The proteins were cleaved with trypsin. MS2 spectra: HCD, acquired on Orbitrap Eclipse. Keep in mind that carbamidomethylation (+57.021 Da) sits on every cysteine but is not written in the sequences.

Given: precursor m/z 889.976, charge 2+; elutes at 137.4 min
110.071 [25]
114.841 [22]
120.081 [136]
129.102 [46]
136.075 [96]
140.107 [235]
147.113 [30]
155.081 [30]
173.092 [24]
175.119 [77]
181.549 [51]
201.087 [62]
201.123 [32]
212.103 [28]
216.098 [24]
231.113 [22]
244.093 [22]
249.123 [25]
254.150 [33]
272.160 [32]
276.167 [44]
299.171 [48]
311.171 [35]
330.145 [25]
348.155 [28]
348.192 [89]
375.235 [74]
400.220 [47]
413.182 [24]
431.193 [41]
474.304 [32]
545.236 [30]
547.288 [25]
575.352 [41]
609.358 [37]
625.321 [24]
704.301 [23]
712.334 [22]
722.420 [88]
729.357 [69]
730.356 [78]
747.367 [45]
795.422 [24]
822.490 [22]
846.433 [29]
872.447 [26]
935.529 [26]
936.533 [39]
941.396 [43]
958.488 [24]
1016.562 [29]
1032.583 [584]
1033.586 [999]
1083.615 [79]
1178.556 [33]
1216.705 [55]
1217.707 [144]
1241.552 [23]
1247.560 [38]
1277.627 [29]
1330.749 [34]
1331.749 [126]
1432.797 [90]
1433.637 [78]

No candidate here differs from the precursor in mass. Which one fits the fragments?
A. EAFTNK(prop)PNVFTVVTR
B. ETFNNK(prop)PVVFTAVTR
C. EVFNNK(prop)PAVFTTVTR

A.

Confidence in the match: 0.90
Identified fragments: 120.08 immonium F, 173.09 a2, 175.12 y1, 201.09 b2, 276.17 y2, 311.17 internal PNV, 330.15 b3-H2O, 348.16 b3, 348.19 internal VFT, 375.24 y3, 400.22 internal TNK(prop), 431.19 b4-H2O, 474.30 y4, 545.24 b5-H2O, 547.29 internal FTNK(prop), 575.35 y5, 722.42 y6, 729.36 b6-H2O, 747.37 b6, 935.53 y8, 1032.58 y9, 1216.71 y10, 1330.75 y11